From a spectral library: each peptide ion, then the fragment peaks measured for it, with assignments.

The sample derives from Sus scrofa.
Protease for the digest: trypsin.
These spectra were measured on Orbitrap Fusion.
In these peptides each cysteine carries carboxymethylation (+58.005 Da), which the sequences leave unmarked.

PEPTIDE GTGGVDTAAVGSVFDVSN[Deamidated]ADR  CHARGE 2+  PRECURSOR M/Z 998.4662
• 173.46   3
• 173.48   100
• 175.12   4 = y1
• 273.12   2 = b4
• 329.15   2 = GGVD internal
• 344.19   3 = a5
• 354.18   3 = b5-H2O
• 361.18   13 = y3
• 372.19   2 = b5
• 430.19   2
• 469.20   3 = b6-H2O
• 476.21   5 = y4
• 487.22   2 = b6
• 563.24   9 = y5
• 570.25   2 = b7-H2O
• 613.30   2
• 623.28   3
• 641.29   5 = b8-H2O
• 659.30   2 = b8
• 662.31   8 = y6
• 694.32   2
• 712.33   8 = b9-H2O
• 730.34   4 = b9
• 777.34   4 = y7
• 793.38   2
• 811.39   7 = b10-H2O
• 829.40   4 = b10
• 830.42   2
• 924.41   10 = y8
• 989.96   2
• 1023.47   6 = y9
• 1110.51   9 = y10
• 1167.53   42 = y11
• 1184.63   3
• 1266.60   18 = y12
• 1337.63   18 = y13
• 1408.67   7 = y14
• 1509.72   5 = y15
• 1624.74   5 = y16
• 1625.75   5 = y16 M+1
P(correct): 0.99

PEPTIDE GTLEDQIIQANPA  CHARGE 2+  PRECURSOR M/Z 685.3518
• 120.08   2
• 129.10   2
• 136.08   2
• 173.46   5
• 173.49   100
• 186.12   2
• 187.11   71 = y2
• 200.10   3 = QA internal
• 242.15   3 = QI internal
• 243.13   3 = LE internal
• 244.09   2 = DQ internal
• 254.15   6 = b3-H2O
• 267.10   2
• 284.12   2 = y3-NH3
• 301.15   6 = y3
• 314.15   4 = QAN internal
• 357.18   3 = DQI internal
• 427.23   4 = IQAN internal
• 482.24   2
• 486.22   3 = LEDQ internal
• 498.23   2 = b5-H2O
• 500.25   3 = y5
• 516.23   2 = b5
• 520.22   6
• 599.31   2
• 626.28   4 = b6-H2O
• 627.27   2 = b6-NH3
• 644.29   3 = b6
• 712.37   3
• 722.35   3
• 739.37   6 = b7-H2O
• 740.36   4
• 757.38   9 = b7
• 852.45   3 = b8-H2O
• 870.46   4 = b8
• 946.42   2
• 998.52   2 = b9
• 1069.56   2 = b10
• 1070.55   2 = b10 M+1
• 1156.53   2
P(correct): 0.99